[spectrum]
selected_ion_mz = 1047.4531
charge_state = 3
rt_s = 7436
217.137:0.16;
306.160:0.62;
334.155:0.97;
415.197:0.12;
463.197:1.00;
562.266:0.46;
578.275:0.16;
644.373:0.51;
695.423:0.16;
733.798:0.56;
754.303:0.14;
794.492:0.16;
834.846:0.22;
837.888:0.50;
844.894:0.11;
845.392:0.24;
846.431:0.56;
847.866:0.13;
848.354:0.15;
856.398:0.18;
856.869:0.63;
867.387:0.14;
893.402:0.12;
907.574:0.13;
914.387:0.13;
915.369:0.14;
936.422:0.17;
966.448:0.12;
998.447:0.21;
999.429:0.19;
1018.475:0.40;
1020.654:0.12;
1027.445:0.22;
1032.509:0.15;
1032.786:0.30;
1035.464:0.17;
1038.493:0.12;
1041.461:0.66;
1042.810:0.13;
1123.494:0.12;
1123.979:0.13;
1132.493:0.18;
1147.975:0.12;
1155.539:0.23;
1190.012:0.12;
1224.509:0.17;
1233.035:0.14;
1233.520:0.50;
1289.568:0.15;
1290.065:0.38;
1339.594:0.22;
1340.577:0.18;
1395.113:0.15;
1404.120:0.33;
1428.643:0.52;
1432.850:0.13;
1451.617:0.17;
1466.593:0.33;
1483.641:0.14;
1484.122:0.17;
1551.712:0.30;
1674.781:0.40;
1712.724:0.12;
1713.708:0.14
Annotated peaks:
644.373: y5
846.431: y7 +SD
1018.475: y9 +GD
1155.539: y10 +H
578.275: y10 2+
1674.781: y15
837.888: y15 2+
914.387: y16 2+ +D[+37.9469]
999.429: y18 2+ +GI
1132.493: y20 2+ +EH
1190.012: y21 2+ +D
1233.520: y22 2+ +S
1290.065: y23 2+ +I
1339.594: y24 2+ +V
1404.120: y25 2+ +E
334.155: b2 +FW
463.197: b3 +E
562.266: b4 +V
1466.593: b12
733.798: b12 2+
1147.975: b20 2+
1483.641: b26 2+
1123.494: y20-H2O 2+
1123.979: y20-NH3 2+
1224.509: y22-H2O 2+
1395.113: y25-H2O 2+
306.160: a2
1041.461: parent-H2O 3+
415.197: internal WEV
Shortlist:
#1 FWEVISDEHGIDPTGTYHGDSDLQLDR with a calcium ion in place of two protons (+37.947 Da); the site is not settled	probable, 90%
Source protein: Tubulin beta chain (TUBB, P07437); Protein positions: 20-46; Protein's organism: Homo sapiens; Neutral mass: 3139.337 Da

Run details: Organisms in this study: Homo sapiens and Mus musculus. The proteins underwent trypsin digestion. Run on Q Exactive.